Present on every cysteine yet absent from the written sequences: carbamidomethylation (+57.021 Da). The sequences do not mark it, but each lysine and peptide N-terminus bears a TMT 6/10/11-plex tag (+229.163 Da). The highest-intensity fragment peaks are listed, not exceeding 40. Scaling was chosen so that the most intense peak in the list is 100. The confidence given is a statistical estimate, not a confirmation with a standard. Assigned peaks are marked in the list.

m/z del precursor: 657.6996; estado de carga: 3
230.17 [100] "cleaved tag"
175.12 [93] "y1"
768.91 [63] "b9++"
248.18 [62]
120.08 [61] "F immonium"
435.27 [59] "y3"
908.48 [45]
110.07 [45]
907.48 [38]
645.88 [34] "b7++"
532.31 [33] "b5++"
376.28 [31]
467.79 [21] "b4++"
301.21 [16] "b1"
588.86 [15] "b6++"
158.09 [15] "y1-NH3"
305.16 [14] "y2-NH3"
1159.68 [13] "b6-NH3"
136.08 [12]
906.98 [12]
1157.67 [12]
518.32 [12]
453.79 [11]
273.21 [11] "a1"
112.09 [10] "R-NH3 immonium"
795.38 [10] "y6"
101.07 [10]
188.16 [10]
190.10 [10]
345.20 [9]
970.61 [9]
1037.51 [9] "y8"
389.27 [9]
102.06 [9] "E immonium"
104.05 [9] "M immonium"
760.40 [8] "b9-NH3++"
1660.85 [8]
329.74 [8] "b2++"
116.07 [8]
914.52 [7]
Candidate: AKFEELNMDLFR
Probability correct: 99%
PTMs: only the fixed ones | Chemical formula: C84[13C]8H145N19[15N]2O24S | Theoretical neutral mass: 1970.0701 Da | Bond coverage: 8 of 11 | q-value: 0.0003 | Protein: Endoplasmic reticulum chaperone BiP (HSPA5, P11021) | Species: Homo sapiens | Precursor neutral mass: 1970.077 Da

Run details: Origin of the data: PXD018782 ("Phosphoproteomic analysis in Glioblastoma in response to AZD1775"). This one is from Homo sapiens. The protease here was trypsin. The peptide ions were fragmented by HCD.